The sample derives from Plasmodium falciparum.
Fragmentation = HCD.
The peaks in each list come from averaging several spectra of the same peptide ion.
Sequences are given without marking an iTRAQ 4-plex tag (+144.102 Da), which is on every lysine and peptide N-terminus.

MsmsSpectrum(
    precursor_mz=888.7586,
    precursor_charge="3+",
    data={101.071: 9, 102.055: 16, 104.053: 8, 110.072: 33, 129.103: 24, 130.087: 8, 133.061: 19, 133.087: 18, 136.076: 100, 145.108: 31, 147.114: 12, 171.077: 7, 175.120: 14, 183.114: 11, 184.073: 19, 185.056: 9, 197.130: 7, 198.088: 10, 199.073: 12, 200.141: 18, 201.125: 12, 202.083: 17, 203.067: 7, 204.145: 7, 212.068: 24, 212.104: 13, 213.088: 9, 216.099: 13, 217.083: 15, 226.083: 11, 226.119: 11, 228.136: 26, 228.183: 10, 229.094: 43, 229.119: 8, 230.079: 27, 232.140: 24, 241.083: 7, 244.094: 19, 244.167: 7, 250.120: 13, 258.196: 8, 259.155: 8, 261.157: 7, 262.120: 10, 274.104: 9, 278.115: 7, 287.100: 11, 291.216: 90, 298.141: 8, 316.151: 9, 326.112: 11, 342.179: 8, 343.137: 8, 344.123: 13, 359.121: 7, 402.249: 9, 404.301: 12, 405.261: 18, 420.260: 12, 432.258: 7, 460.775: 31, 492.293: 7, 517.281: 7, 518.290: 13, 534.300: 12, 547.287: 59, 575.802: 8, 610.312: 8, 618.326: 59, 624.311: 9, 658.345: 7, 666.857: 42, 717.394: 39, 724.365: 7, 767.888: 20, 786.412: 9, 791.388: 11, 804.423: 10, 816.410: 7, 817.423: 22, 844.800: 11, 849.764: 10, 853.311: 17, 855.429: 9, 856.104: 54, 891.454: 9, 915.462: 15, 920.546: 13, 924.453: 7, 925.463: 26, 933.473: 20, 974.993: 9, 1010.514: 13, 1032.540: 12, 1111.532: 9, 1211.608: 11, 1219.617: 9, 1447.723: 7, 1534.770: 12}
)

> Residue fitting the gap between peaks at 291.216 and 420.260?
The interval measures 129.044 and matches glutamate (E), residue mass 129.043.

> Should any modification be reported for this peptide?
Yes. To report: phosphorylation on S13.

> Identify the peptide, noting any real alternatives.
SISDAVSEVSDLS[+79.9663]DDNKNEK [0.98]

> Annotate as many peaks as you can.
291.216 = y1+, 618.326 = b5+, 547.287 = b4+, 856.104 = precursor-H3PO4+++, 666.857 = y9-H3PO4++, 717.394 = b6+, 145.108 = cleaved tag, 460.775 = y5++, 230.079 = internal DN, 925.463 = y14-H3PO4++, 232.140 = b1+, 817.423 = y12-H3PO4++, 767.888 = y11-H3PO4++, 933.473 = b8+, 244.094 = internal NE, 202.083 = internal DN-CO, 102.055 = Imm-E, 915.462 = b8-H2O+, 217.083 = internal SE, 920.546 = y5+, 1010.514 = y16-H3PO4++, 518.290 = y6++, 216.099 = internal NE-CO, 201.125 = internal IS, 534.300 = y3+, 1534.770 = y11-H3PO4+, 420.260 = y2+, 199.073 = internal SE-H2O, 1032.540 = b9+, 226.083 = internal NE-H2O, 183.114 = internal IS-H2O, 804.423 = b7+, 786.412 = b7-H2O+, 974.993 = y15-H3PO4++, 185.056 = internal SD-H2O, 274.104 = internal SDA, 316.151 = internal ISD, 1219.617 = y8-H3PO4+, 402.249 = y2-H2O+, 1111.532 = y18-H3PO4++, 229.119 = internal EV, 298.141 = internal ISD-H2O, 610.312 = y8-H3PO4++, 575.802 = y7++, 432.258 = b3+, 1447.723 = y10-H3PO4+, 203.067 = internal SD, 204.145 = a1+, 517.281 = y3-NH3+, 724.365 = y10-H3PO4++

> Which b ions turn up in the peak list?
b1, b3, b4, b5, b6, b7, b8 and b9.

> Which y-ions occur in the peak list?
y1, y2, y3, y5, y6 and y7.

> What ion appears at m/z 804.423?
Ion: b7+. m/z: 804.423. Corresponds to the first 7 residues (SISDAVS), charge 1+.